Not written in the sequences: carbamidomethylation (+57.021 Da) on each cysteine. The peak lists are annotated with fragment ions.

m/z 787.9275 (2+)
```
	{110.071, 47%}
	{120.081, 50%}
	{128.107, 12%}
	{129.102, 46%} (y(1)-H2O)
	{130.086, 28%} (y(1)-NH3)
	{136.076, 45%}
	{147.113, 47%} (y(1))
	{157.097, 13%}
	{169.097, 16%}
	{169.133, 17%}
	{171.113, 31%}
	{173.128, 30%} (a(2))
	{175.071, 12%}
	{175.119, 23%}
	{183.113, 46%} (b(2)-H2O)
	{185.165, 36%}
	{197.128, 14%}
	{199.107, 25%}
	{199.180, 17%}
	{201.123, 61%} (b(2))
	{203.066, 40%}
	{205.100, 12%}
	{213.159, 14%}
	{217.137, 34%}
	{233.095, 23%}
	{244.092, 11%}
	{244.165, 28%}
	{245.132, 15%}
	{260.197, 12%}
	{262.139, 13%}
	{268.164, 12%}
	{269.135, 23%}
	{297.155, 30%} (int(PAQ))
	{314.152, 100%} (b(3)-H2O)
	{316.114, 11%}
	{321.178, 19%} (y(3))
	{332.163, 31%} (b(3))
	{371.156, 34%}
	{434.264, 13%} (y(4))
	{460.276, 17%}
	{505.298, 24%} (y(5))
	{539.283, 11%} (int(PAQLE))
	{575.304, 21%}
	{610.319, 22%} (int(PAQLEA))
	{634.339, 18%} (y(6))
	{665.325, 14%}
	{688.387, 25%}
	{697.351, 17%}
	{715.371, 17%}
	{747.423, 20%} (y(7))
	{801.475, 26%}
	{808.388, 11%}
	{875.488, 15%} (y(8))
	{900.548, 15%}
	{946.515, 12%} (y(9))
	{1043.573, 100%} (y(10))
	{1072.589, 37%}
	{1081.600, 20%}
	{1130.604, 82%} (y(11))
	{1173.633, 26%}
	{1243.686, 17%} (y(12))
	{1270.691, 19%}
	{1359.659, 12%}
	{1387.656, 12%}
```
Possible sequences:
* VTMISPAQLEALSSK 99%
Mods: none | Elemental formula: C68H119N17O23S | Calculated mass: 1573.8385 Da | Precursor mass error: +1.2 ppm | Matched intensity: 45% | Bonds covered: 12 of 14 | Species: Spodoptera frugiperda | Order taken from the database: V1-T2

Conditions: The study's record names Spodoptera frugiperda and Trichoplusia ni. Conditions of this sample: strain: Sf21; material: cells; extract: tryptic peptides, high pH reversed-phase prefractionated; method: MaxQuant Andromeda peak list, HCD FTMS. Enzyme used for proteolysis: trypsin. Where isotope peaks gave a fragment's charge, it was converted to its singly charged m/z.